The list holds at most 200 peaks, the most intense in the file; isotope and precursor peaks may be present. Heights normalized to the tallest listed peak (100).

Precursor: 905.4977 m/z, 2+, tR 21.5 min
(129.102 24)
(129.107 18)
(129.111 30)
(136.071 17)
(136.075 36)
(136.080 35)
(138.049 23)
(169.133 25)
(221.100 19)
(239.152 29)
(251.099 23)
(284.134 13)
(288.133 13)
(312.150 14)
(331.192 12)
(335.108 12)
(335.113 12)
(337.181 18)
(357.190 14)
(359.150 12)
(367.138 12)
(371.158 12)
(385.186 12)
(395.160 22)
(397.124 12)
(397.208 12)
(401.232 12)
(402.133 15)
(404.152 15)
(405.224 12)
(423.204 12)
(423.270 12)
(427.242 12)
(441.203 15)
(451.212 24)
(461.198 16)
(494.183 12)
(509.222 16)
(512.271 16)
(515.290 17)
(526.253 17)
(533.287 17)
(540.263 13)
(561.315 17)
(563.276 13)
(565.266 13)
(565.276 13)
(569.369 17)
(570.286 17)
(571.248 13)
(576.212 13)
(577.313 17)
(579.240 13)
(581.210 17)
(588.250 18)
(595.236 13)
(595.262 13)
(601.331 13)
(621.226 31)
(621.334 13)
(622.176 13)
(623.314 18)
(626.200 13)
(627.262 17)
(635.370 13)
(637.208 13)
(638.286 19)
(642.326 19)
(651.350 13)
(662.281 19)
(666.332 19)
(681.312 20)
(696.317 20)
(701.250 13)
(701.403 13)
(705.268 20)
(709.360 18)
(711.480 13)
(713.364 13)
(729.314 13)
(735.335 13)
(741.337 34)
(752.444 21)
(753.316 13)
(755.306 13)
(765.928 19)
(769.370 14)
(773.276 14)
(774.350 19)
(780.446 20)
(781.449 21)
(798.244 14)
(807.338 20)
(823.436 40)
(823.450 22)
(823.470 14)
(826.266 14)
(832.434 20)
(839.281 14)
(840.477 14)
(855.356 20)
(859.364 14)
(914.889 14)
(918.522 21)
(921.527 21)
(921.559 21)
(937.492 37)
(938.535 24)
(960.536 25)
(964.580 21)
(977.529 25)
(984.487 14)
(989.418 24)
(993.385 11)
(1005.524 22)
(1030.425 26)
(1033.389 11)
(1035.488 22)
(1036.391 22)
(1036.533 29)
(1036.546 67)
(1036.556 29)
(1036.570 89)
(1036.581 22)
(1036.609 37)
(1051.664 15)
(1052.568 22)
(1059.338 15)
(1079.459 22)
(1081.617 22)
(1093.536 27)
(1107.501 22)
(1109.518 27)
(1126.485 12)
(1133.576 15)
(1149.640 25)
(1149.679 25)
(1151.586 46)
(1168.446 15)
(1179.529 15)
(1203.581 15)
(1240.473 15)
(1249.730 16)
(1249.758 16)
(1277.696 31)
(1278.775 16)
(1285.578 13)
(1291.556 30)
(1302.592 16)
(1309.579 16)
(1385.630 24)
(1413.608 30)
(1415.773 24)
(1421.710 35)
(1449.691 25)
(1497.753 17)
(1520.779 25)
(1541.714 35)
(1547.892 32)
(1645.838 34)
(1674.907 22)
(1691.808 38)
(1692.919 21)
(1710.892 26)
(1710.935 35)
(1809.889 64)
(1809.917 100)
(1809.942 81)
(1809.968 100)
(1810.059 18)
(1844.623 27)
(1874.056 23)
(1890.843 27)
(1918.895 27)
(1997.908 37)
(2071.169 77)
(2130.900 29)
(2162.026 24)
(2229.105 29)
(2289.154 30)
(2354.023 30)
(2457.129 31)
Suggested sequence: VPPRNLMIDIQKDTAV [90%]
Modified residues: none
Molecular formula: C79H136N22O24S
Monoisotopic mass: 1808.9819 Da
Precursor mass error: -0.6 ppm
Share of listed intensity explained: 6%
Cleavages seen: 7 of 15
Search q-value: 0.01
Species: Homo sapiens
Order not shown by the fragments: P2-L6, M7-I8, K12-A15
Labelled peaks: 533.287 [y5], 1133.576 [y10], 1710.935 [y15], 921.527 [b8], 1036.556 [b9], 1149.640 [b10], 1277.696 [b11], 1692.919 [b15], 515.290 [y5-H2O], 1674.907 [b15-H2O], 169.133 [a2]

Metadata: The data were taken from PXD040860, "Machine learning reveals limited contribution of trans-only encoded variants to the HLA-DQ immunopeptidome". The sample was obtained from Homo sapiens. Experimental condition: run type: fraction series; strain: IHW09013; material: HLA-homozygous B lymphoblastoid cells; medium: RPMI with 15% fetal bovine serum and sodium pyruvate; extract: HLA-DQ-bound peptides (SPVL3 antibody affinity eluate); fraction: RP-HPLC fraction 23. Undigested sample; no protease applied. The instrument used was TripleTOF 5600.